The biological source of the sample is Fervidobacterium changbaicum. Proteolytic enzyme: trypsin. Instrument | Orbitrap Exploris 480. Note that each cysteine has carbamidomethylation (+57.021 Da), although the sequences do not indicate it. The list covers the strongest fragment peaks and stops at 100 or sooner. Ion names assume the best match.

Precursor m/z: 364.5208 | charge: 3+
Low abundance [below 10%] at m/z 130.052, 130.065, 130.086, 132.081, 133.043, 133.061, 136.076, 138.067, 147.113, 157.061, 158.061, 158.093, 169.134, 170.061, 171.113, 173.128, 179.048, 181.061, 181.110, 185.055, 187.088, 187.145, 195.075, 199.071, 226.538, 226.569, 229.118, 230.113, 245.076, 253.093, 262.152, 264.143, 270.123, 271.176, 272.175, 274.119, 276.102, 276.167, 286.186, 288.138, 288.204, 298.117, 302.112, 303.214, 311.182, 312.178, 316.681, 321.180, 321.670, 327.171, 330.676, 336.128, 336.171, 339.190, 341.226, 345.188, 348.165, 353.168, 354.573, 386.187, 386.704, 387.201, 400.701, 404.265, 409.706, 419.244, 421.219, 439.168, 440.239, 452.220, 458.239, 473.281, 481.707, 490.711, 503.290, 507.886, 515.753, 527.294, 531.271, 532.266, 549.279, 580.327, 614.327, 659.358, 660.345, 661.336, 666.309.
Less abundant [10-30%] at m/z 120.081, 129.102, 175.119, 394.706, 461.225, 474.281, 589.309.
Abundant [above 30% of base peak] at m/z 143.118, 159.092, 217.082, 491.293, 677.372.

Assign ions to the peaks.
y(1)+ +K (147.113), y(2)+ +R (303.214), y(3)+ +T (404.265), y(4)+ +S (491.293), y(5)+ +W (677.372), y(5)++ (339.190), y(7)++ +DE (461.225), b(2)+ +GI (171.113), y(1)-H2O+ (129.102), y(1)-NH3+ (130.086), y(2)-NH3+ (286.186), y(4)-H2O+ (473.281), y(5)-H2O+ (659.358), y(5)-NH3+ (660.345), y(5)-NH3++ (330.676), y(6)-H2O++ (394.706), y(7)-H2O++ (452.220), a(2)+ (143.118), DE-CO internal (217.082), ID internal (229.118), DE internal (245.076), WS internal (274.119), STR internal (345.188), WSTR internal (531.271), Imm-W (159.092)

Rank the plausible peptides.
GIDEWSTRK (prob. 99%)

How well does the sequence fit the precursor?
Theoretical m/z 364.5209; mass error -0.1 ppm.

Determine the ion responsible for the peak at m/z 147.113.
mz=147.113; ion=y(1)+; description=the last residue (K), charge 1+

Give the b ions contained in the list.
b2.

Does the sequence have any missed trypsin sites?
No cut occurred after R8, so the count is 1.